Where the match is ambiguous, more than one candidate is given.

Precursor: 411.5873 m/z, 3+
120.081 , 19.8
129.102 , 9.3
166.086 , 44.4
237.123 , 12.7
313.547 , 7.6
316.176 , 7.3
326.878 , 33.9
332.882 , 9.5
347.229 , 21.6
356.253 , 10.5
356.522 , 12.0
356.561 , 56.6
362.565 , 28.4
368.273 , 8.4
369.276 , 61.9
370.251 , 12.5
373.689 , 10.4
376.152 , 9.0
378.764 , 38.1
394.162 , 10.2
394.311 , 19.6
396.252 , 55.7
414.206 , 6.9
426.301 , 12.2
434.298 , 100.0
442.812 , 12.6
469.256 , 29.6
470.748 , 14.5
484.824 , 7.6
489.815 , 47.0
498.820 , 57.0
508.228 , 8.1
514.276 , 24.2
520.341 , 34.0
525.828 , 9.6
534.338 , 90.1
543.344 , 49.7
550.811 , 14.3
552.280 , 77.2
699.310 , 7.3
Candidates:
- RRLLSIKEAF: 99%
Chemical formula: C56H97N17O14; Calculated monoisotopic mass: 1231.7401 Da; Intensity explained: 36%; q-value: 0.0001; Protein: Condensin complex subunit 3 (NCAPG, Q9BPX3); Protein positions: 5-14; Organism: Homo sapiens; Precursor neutral mass: 1231.740 Da
Ion assignments:
120.081 , 19.8 "F immonium"
129.102 , 9.3 "?"
166.086 , 44.4 "y1"
237.123 , 12.7 "y2"
313.547 , 7.6 "?"
316.176 , 7.3 "?"
326.878 , 33.9 "?"
332.882 , 9.5 "?"
347.229 , 21.6 "?"
356.253 , 10.5 "?"
356.522 , 12.0 "?"
356.561 , 56.6 "?"
362.565 , 28.4 "?"
368.273 , 8.4 "?"
369.276 , 61.9 "?"
370.251 , 12.5 "b6++"
373.689 , 10.4 "?"
376.152 , 9.0 "?"
378.764 , 38.1 "?"
394.162 , 10.2 "?"
394.311 , 19.6 "?"
396.252 , 55.7 "?"
414.206 , 6.9 "?"
426.301 , 12.2 "?"
434.298 , 100.0 "b7++"
442.812 , 12.6 "?"
469.256 , 29.6 "?"
470.748 , 14.5 "?"
484.824 , 7.6 "?"
489.815 , 47.0 "b8-H2O++"
498.820 , 57.0 "b8++"
508.228 , 8.1 "?"
514.276 , 24.2 "?"
520.341 , 34.0 "?"
525.828 , 9.6 "b9-NH3++"
534.338 , 90.1 "b9++"
543.344 , 49.7 "?"
550.811 , 14.3 "?"
552.280 , 77.2 "?"
699.310 , 7.3 "?"

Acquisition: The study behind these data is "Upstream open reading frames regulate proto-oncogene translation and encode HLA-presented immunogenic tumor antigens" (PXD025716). Sample: Homo sapiens. The sample: material: CD34-enriched hematopoietic progenitor cells from mobilized blood; clinical group: benign (no hematological malignancy); extract: HLA class I peptides (W6/32 immunoaffinity); method: nano-LC-MS/MS, Orbitrap Fusion Lumos, CID, positive. Protease treatment was omitted before the peptides were measured. Method used for fragmentation: CID.